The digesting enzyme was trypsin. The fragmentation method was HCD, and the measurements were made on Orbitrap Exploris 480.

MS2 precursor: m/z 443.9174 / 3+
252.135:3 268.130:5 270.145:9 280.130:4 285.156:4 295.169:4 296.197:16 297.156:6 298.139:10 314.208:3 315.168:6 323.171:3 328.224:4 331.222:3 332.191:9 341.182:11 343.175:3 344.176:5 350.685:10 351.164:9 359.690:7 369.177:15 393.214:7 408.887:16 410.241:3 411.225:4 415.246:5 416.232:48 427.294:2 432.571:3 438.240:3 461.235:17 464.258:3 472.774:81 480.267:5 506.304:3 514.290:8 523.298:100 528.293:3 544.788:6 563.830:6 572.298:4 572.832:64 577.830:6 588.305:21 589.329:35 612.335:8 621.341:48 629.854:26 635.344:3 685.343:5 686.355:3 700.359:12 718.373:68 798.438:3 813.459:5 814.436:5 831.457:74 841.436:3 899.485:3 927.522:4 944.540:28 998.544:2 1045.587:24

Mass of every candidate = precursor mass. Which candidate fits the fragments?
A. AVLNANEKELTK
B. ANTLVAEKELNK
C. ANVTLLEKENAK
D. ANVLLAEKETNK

C, ANVTLLEKENAK.

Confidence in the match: 99%
Fragment ions:
- y3, 332.191
- y4, 461.235
- y5, 589.329
- y5²⁺, 295.169
- y6, 718.373
- y6²⁺, 359.690
- y7, 831.457
- y7²⁺, 416.232
- y8, 944.540
- y8²⁺, 472.774
- y9, 1045.587
- y9²⁺, 523.298
- y10²⁺, 572.832
- y11²⁺, 629.854
- b3, 285.156
- b9, 998.544
- y3-NH3, 315.168
- y5-NH3, 572.298
- y6-H2O, 700.359
- y6-H2O²⁺, 350.685
- y7-NH3, 814.436
- y8-NH3, 927.522
- y8-NH3²⁺, 464.258
- y9-H2O²⁺, 514.290
- y10-H2O²⁺, 563.830
- y11-NH3²⁺, 621.341
- b3-NH3, 268.130
- b4-NH3, 369.177
- precursor-NH3³⁺, 438.240
- internal VTL-H2O, 296.197
- internal VTL, 314.208
- internal TLL, 328.224
- internal VTLL, 427.294